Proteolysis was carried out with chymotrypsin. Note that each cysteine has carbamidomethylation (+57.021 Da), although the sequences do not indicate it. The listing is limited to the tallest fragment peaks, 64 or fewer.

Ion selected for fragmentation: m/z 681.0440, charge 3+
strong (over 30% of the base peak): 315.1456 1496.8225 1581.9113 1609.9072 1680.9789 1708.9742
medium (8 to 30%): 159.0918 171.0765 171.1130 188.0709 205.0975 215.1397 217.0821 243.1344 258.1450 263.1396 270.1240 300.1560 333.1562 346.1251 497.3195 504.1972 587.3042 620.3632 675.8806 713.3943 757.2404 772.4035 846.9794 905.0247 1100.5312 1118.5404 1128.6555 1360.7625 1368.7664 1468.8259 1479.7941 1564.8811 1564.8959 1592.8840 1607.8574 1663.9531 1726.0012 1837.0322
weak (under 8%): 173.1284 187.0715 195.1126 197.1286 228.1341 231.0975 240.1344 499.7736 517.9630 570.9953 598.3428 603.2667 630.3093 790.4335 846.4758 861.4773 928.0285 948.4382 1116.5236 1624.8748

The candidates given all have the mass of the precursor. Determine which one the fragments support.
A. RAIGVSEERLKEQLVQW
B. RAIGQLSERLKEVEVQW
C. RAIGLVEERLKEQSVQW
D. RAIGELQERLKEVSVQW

A (RAIGVSEERLKEQLVQW). Matching b and y ions: 11 for A, 5 for B, 5 for C and 5 for D.

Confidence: firm
Fragment assignments: 205.0975: y1+, 333.1562: y2+, 497.3195: b5+, 713.3943: b7+, 499.7736: b9++, 620.3632: b11++, 1368.7664: b12+, 1496.8225: b13+, 1609.9072: b14+, 1708.9742: b15+, 1837.0322: b16+, 315.1456: y2-H2O+, 675.8806: b12-H2O++, 1479.7941: b13-NH3+, 1592.8840: b14-NH3+, 846.4758: b15-NH3++, 1468.8259: a13+, 1581.9113: a14+, 1680.9789: a15+, 346.1251: int SEE, 159.0918: imm(W)